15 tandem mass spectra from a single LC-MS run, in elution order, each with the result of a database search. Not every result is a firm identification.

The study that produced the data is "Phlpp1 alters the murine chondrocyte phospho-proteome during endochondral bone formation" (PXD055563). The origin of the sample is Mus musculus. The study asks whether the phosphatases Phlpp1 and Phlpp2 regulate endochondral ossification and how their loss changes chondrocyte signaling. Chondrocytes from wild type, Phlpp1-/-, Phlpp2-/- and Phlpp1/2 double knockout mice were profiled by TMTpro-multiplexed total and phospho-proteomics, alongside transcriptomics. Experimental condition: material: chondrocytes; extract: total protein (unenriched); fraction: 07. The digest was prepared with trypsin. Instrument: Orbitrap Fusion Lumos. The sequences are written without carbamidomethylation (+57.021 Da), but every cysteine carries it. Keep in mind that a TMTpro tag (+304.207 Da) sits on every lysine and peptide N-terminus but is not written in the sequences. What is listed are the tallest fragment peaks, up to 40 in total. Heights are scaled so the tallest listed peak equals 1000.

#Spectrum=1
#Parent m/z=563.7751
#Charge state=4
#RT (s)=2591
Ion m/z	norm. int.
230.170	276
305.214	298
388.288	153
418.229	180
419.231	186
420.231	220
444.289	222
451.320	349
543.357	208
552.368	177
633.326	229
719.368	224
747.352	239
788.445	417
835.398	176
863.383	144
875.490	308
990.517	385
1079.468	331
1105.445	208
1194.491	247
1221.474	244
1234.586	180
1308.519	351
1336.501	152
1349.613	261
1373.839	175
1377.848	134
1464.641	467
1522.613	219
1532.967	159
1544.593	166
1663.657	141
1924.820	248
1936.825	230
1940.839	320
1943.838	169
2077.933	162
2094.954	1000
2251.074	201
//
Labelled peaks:
- intact tag, 305.21
- y1, 451.32
- b2-NH3, 543.36
- y2, 552.37
- y4, 788.45
- b5, 875.49
- b6, 990.52
- b8, 1234.59
- b9, 1349.61
- b10, 1464.64
ID: RVAEDDEDDDVDTK with a sodium ion in place of a proton (+21.982 Da); the site is not settled, 0.90
Measured neutral mass: 2251.071 Da

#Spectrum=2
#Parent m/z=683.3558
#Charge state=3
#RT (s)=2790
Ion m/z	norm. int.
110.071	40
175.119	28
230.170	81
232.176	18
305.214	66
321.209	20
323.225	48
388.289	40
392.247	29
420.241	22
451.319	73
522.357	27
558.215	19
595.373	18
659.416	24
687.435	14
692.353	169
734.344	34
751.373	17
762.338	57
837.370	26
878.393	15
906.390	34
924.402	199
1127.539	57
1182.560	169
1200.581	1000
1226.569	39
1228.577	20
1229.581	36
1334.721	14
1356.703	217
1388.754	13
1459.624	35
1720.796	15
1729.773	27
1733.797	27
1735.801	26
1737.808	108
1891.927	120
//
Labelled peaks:
- intact tag, 305.21
- b1, 392.25
- y1, 451.32
- y3, 595.37
- b5, 692.35
- y10, 1356.70
ID: SGGADPSLQQGEGSK plus a sodium ion in place of a proton (+21.982 Da), site not determined, 0.40 or none of these, 0.60
Measured neutral mass: 2047.046 Da

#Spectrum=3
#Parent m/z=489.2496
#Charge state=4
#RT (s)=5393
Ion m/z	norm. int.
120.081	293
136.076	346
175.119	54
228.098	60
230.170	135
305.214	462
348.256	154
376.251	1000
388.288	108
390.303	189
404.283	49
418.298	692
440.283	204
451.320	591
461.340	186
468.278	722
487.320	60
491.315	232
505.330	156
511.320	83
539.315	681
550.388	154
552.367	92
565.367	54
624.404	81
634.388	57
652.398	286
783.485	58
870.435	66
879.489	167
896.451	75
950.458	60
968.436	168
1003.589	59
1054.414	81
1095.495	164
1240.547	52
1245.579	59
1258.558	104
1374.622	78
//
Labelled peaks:
- imm(F), 120.08
- imm(Y), 136.08
- intact tag, 305.21
- a1, 440.28
- y1, 451.32
- b1, 468.28
- a2, 511.32
- b2, 539.32
- y2, 552.37
- a3, 624.40
- b3-H2O, 634.39
- b3, 652.40
- b5, 968.44
ID: YALYDASFETK, carrying a calcium ion in place of two protons (+37.947 Da) at an undetermined site, 0.90
Measured neutral mass: 1952.969 Da

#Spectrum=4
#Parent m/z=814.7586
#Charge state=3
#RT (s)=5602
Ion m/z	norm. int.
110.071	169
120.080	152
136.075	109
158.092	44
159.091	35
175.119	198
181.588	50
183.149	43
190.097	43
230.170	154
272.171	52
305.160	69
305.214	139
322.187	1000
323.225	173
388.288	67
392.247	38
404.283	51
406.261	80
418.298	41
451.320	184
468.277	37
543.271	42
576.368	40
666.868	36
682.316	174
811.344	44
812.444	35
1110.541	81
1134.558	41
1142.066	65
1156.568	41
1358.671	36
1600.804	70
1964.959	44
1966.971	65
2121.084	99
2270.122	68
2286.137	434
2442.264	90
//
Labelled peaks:
- imm(F), 120.08
- y1-NH3, 158.09
- y1, 175.12
- y2-NH3, 305.16
- intact tag, 305.21
- y2, 322.19
- b1, 406.26
- b2, 543.27
- b6 2+, 666.87
- y6, 682.32
- int D[Cation:Na]LEK, 812.44
- y10, 1110.54
- b14, 2121.08
- p, 2442.26
ID: TDLEKDIISDTSGDFR plus a sodium ion in place of a proton (+21.982 Da), site not determined, 0.40 or none of these, 0.60
Measured neutral mass: 2441.254 Da

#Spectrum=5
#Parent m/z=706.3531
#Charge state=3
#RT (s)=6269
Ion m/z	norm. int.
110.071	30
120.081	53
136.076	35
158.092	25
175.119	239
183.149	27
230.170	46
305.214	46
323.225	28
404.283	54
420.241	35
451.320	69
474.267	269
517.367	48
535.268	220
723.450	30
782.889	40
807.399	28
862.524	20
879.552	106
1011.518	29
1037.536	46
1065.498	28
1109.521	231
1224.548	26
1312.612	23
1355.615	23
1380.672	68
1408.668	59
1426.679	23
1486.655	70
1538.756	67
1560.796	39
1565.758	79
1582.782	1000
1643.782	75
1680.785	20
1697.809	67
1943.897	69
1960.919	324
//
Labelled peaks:
- imm(F), 120.08
- y1-NH3, 158.09
- y1, 175.12
- intact tag, 305.21
- b1, 420.24
- y4, 474.27
- b2, 535.27
- y14-H2O 2+, 782.89
- y12-NH3, 1355.62
- y14-NH3, 1565.76
- y14, 1582.78
- b12, 1643.78
- y15-NH3, 1680.79
- y15, 1697.81
ID: DDPLTNLNTAFDVAER with a sodium ion in place of a proton (+21.982 Da) (unlocalised), 0.40 or none of these, 0.60
Measured neutral mass: 2116.037 Da

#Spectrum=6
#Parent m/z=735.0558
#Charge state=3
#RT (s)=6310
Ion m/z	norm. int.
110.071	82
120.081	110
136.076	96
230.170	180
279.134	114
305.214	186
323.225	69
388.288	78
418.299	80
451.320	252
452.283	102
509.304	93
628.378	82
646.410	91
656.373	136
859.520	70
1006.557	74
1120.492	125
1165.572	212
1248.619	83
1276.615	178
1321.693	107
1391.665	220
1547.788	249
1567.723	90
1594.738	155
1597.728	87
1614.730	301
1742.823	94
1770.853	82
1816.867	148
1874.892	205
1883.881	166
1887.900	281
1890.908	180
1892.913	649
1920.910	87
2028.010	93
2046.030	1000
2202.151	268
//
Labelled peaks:
- imm(F), 120.08
- imm(Y), 136.08
- intact tag, 305.21
- y1, 451.32
- b1, 452.28
- b2, 509.30
- a3, 628.38
- b3, 656.37
- a9, 1248.62
- b9, 1276.62
- y9, 1321.69
- y11, 1547.79
ID: FGFPEGSVELYAEK, carrying a sodium ion in place of a proton (+21.982 Da) at an undetermined site, 0.40 or none of these, 0.60
Measured neutral mass: 2202.146 Da

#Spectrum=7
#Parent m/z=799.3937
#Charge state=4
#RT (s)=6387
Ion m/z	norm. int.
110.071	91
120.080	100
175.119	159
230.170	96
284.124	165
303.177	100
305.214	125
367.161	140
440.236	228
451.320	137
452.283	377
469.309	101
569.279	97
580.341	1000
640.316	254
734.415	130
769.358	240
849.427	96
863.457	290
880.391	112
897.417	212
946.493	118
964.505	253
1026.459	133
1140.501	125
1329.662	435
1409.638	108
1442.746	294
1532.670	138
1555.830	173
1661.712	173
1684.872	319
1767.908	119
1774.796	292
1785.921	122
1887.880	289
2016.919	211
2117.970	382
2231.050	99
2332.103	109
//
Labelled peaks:
- imm(H), 110.07
- imm(F), 120.08
- y1, 175.12
- int PGE, 284.12
- y2, 303.18
- intact tag, 305.21
- y3, 440.24
- b1, 452.28
- y4, 569.28
- b2, 580.34
- y5, 640.32
- b4, 734.42
- y6, 769.36
- b5, 863.46
- y7-NH3, 880.39
- y7, 897.42
- b6-H2O, 946.49
- b6, 964.51
- y8, 1026.46
- y9, 1140.50
- y12, 1409.64
- y14, 1661.71
- b12, 1684.87
- b13-H2O, 1767.91
- y15, 1774.80
- b13, 1785.92
- y16, 1887.88
- y17, 2016.92
- y18, 2117.97
- y19, 2231.05
- y20, 2332.10
ID: FQPGETLTEILETPATNEQEAEHQR with a sodium ion in place of a proton (+21.982 Da) (unlocalised), 0.90
Measured neutral mass: 3193.546 Da

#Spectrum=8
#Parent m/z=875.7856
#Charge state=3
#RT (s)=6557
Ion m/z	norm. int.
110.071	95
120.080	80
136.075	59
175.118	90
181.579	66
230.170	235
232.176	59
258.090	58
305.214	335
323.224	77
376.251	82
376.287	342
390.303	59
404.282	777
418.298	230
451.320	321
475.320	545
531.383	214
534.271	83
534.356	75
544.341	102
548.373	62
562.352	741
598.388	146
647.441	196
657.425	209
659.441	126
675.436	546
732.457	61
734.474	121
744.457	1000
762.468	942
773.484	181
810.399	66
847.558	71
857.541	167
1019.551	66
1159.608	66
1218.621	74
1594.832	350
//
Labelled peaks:
- imm(F), 120.08
- intact tag, 305.21
- a1, 390.30
- b1, 418.30
- y1, 451.32
- b2, 531.38
- y2, 598.39
- b3, 659.44
- b4, 773.48
- b6, 1019.55
- b8-H2O, 1159.61
- y7, 1218.62
ID: LIQNMDASVEPCTDFFK via the M+2 peak, 0.99
Molecular formula: C104[13C]14H185N23[15N]4O35S2
Intensity explained: 21%
Measured neutral mass: 2624.335 Da (M+2 peak)

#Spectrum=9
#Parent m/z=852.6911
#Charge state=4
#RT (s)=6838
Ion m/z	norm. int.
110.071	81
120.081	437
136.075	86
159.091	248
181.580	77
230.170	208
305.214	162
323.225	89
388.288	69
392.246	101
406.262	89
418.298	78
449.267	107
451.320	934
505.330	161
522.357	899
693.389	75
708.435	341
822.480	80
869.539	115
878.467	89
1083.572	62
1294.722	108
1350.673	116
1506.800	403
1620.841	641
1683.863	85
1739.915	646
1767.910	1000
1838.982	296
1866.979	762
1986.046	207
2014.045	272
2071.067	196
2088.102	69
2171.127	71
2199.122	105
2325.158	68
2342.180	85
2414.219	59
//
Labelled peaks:
- imm(F), 120.08
- imm(W), 159.09
- intact tag, 305.21
- b1, 392.25
- b2, 449.27
- y1, 451.32
- y2-NH3, 505.33
- y2, 522.36
- b4, 693.39
- y3, 708.44
- y4, 822.48
- b6, 878.47
- b9, 1294.72
- b11, 1506.80
- b12, 1620.84
- a13, 1739.92
- b13, 1767.91
- a14, 1838.98
- b14, 1866.98
- a15, 1986.05
- b15, 2014.05
- b16, 2071.07
- a17, 2171.13
- b17, 2199.12
- b19-H2O, 2325.16
- b20, 2414.22
ID: SGPFGQIFRPDNFVFGQSGAGN[Deamidated]NWAK, 0.80 or SGPFGQIFRPDNFVFGQSGAGNN[Deamidated]WAK, 0.10
The site of the modification is ambiguous.
Measured neutral mass: 3406.735 Da

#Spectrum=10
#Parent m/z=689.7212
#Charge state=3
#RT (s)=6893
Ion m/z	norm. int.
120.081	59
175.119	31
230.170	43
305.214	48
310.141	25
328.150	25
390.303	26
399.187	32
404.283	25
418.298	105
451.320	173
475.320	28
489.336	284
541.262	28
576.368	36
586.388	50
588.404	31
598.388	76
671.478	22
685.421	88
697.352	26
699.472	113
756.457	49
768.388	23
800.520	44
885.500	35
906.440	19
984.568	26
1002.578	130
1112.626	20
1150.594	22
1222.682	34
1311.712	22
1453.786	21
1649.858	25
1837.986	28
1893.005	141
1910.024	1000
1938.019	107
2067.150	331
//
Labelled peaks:
- y1, 175.12
- intact tag, 305.21
- a1, 390.30
- b1, 418.30
- b2, 489.34
- b3, 576.37
- y15, 1649.86
- p, 2067.15
ID: LASIVEQVSVLQNQGR with a sodium ion in place of a proton (+21.982 Da); the site is not settled, 0.30 or none of these, 0.70
Measured neutral mass: 2066.142 Da

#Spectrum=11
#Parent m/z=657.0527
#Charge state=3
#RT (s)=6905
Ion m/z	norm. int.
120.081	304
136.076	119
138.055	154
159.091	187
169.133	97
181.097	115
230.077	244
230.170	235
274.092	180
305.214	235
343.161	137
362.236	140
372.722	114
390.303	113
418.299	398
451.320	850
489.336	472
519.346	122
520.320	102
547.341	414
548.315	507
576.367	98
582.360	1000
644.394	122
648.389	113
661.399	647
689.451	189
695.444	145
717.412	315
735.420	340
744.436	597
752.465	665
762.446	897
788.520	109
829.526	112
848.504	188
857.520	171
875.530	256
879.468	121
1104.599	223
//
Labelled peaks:
- imm(W), 159.09
- int NN[Deamidated], 230.08
- intact tag, 305.21
- int INN[Deamidated], 343.16
- b1, 362.24
- y1, 451.32
- a2, 520.32
- b2, 548.32
- y2, 582.36
- b3, 661.40
- y3, 695.44
- b4-H2O, 744.44
- y4, 752.47
- b4, 762.45
- b5-H2O, 857.52
- b5, 875.53
- b7, 1104.60
ID: GWLTINN[Deamidated]IGIMK, 0.65 or GWLTIN[Deamidated]NIGIMK, 0.30
The site of the modification is ambiguous.
Measured neutral mass: 1968.136 Da

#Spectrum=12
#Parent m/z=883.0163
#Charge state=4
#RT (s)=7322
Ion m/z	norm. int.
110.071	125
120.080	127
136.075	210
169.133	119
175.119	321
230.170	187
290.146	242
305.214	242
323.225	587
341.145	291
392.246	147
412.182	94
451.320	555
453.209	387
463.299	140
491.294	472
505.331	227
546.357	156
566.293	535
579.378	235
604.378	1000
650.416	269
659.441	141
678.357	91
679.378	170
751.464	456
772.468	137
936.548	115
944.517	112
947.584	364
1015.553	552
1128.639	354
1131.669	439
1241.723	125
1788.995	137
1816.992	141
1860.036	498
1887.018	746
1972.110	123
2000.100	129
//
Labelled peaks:
- imm(H), 110.07
- imm(Y), 136.08
- y1, 175.12
- intact tag, 305.21
- int PAGD, 341.15
- int PAGDA, 412.18
- a1, 463.30
- b1, 491.29
- b2, 604.38
- b4, 772.47
- b6, 944.52
- b7, 1015.55
- b8, 1128.64
- b9, 1241.72
ID: WLPAGDALLQMITIHLPSPVTAQKYR via the M+1 peak, 0.85 or none of these, 0.15
Molecular formula: C151[13C]14H265N37[15N]4O41S
Intensity explained: 36%
Measured neutral mass: 3528.036 Da (M+1 peak)

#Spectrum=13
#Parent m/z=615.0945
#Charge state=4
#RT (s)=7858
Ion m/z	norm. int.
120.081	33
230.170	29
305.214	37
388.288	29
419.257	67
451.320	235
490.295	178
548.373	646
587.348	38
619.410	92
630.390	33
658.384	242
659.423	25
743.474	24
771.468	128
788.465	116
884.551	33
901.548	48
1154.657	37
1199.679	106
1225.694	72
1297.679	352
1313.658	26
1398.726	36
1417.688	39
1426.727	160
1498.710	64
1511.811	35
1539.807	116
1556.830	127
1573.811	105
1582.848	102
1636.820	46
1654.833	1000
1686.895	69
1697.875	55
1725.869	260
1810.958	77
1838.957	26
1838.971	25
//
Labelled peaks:
- imm(F), 120.08
- intact tag, 305.21
- b1, 419.26
- y1, 451.32
- b2, 490.30
- y2, 548.37
- b3, 587.35
- y3, 619.41
- a4, 630.39
- b4, 658.38
- a5, 743.47
- b5, 771.47
- b6, 884.55
- b9, 1297.68
- y9, 1313.66
- a10, 1398.73
- b10, 1426.73
- a11, 1511.81
- b11, 1539.81
- y11, 1573.81
- b12-H2O, 1636.82
- b12, 1654.83
- y12, 1686.90
- a13, 1697.88
- b13, 1725.87
- a14, 1810.96
- b14, 1838.96
ID: NAPAIIFIDELDAIAPK, carrying a calcium ion in place of two protons (+37.947 Da) at an undetermined site, 0.90
Measured neutral mass: 2456.349 Da

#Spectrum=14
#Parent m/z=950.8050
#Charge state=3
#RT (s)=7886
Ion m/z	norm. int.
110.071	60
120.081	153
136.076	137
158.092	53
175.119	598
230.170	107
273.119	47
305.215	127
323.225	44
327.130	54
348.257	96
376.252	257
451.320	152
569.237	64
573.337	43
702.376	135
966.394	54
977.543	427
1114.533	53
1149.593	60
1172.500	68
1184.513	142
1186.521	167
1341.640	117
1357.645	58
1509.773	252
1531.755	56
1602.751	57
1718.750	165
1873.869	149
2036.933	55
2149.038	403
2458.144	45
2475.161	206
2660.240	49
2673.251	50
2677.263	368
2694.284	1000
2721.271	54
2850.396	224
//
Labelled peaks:
- imm(F), 120.08
- imm(Y), 136.08
- y1-NH3, 158.09
- y1, 175.12
- y2-NH3, 273.12
- intact tag, 305.22
- int PND, 327.13
- a1, 348.26
- b1, 376.25
- y5, 573.34
- b4, 702.38
- y8, 977.54
- y10, 1149.59
- b9, 1341.64
- y13, 1509.77
- b11, 1602.75
- b14, 1873.87
- b15, 2036.93
- y18, 2149.04
- y21-NH3, 2458.14
- y21, 2475.16
- p, 2850.40
ID: APNDFNLQDFNVGDYIQAVLDR with a sodium ion in place of a proton (+21.982 Da) (unlocalised), 0.40 or none of these, 0.60
Measured neutral mass: 2849.393 Da

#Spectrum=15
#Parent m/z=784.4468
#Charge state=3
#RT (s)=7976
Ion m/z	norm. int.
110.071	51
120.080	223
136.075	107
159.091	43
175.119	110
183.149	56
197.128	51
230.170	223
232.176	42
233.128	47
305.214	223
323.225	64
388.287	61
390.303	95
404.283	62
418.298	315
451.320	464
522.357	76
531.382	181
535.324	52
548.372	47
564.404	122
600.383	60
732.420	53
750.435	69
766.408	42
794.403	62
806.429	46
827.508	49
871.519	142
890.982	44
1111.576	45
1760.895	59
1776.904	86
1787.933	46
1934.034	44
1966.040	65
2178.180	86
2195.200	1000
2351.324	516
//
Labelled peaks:
- imm(F), 120.08
- intact tag, 305.21
- a1, 390.30
- b1, 418.30
- y1, 451.32
- y2, 564.40
- b4, 766.41
- b13, 1787.93
- y14, 1934.03
- p, 2351.32
ID: ITSCIFQLLQEAGIK + a sodium ion in place of a proton (+21.982 Da) (site open), 0.40 or none of these, 0.60
Measured neutral mass: 2350.319 Da